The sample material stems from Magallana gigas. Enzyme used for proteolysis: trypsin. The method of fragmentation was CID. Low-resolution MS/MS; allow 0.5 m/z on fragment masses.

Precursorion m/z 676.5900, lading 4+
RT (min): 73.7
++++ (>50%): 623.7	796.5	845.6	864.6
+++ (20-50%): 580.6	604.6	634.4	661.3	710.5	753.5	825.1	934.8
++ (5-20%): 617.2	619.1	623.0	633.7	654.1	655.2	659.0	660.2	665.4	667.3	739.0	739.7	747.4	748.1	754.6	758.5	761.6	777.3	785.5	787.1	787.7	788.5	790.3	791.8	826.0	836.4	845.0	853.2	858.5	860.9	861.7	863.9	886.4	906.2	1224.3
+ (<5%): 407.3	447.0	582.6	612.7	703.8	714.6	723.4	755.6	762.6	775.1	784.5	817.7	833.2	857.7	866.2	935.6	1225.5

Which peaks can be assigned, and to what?
864.6 = y22+++; 623.7 = y16+++; 796.5 = b14++; 753.5 = y19+++; 710.5 = y18+++; 661.3 = y17+++; 934.8 = y16++; 604.6 = y15+++; 906.2 = y15++; 790.3 = y20-H2O+++; 667.3 = y11++; 836.4 = b7; 886.4 = y7; 785.5 = y6; 407.3 = y3; 723.4 = b6

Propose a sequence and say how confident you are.
LGFEEFLGPEHDGYIITSYKYPK (prob. 99%)